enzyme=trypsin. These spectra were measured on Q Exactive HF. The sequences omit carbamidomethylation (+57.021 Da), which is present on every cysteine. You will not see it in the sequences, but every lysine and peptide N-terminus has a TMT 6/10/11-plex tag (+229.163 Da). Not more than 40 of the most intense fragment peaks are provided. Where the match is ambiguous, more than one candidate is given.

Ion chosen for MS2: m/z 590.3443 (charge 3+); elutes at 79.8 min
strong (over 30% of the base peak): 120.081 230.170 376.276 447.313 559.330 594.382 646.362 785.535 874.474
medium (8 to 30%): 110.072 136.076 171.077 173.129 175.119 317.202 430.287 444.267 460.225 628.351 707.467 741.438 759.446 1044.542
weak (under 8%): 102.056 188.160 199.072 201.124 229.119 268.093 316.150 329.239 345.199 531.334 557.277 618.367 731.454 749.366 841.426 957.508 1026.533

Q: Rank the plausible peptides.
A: SLESLDTSLFAK (0.99)

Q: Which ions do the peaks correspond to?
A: 102.06 -> imm E, 120.08 -> imm F, 173.13 -> internal-SL-CO, 201.12 -> internal-SL, 229.12 -> internal-LD, 230.17 -> intact tag, 316.15 -> internal-SLD, 317.20 -> b1, 376.28 -> y1, 430.29 -> b2, 447.31 -> y2, 531.33 -> a3, 559.33 -> b3, 594.38 -> y3, 618.37 -> a4, 628.35 -> b4-H2O, 646.36 -> b4, 707.47 -> y4, 731.45 -> a5, 741.44 -> b5-H2O, 759.45 -> b5, 874.47 -> b6, 957.51 -> b7-H2O, 1044.54 -> b8-H2O

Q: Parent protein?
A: Splicing factor 3A subunit 3 (Sf3a3, Q9D554), residues 292 to 303.

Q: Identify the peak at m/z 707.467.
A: m/z 707.467 is labelled y4, which refers to the last 4 residues (LFAK), charge 1+.